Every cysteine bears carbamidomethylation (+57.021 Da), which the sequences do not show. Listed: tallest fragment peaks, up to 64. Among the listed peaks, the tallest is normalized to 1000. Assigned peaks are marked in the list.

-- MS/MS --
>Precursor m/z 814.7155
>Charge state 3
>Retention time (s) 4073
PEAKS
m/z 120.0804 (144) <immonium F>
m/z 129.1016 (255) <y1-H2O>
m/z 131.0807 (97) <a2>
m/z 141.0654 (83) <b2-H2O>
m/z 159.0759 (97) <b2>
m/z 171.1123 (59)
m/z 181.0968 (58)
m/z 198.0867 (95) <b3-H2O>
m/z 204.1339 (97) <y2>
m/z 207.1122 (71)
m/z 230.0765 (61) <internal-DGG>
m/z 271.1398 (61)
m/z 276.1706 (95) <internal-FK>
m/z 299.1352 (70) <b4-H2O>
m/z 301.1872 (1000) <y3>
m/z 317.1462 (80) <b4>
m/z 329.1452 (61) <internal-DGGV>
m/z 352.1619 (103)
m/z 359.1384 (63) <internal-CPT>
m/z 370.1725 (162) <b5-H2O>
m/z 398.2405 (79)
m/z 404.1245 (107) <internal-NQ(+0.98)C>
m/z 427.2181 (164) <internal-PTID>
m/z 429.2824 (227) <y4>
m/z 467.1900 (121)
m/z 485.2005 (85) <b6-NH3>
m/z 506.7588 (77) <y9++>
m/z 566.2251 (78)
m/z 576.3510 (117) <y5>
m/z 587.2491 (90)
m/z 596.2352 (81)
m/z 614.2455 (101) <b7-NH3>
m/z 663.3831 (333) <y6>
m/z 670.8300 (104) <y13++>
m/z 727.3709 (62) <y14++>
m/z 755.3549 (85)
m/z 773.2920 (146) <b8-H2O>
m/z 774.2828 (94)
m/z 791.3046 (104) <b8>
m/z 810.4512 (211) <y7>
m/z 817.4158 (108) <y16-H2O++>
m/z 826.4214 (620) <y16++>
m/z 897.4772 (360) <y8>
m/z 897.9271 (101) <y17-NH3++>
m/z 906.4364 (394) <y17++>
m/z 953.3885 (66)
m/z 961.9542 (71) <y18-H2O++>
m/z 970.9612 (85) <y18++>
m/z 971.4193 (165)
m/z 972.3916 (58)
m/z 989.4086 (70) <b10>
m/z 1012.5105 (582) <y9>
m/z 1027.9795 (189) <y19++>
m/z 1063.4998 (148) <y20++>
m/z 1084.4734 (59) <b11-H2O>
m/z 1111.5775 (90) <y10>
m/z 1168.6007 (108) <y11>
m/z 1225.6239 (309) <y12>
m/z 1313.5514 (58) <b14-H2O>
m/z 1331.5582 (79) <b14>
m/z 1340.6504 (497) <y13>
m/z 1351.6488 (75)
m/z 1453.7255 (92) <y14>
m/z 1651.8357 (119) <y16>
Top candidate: GTGTANQ(+0.98)CPTIDGGVDSFSFKPGK, 80%; else GTGTAN(+0.98)QCPTIDGGVDSFSFKPGK, 20%
Positional isomers that this scan does not fully resolve.
Measured neutral mass: 2441.125 Da

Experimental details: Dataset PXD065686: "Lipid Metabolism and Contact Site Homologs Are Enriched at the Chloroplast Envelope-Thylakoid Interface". Source organism: Lathyrus oleraceus. The sample: material: chloroplast membrane fraction; extract: sucrose gradient membrane fraction, in-gel tryptic digest. Cleavage enzyme: trypsin. The data come from Orbitrap Eclipse.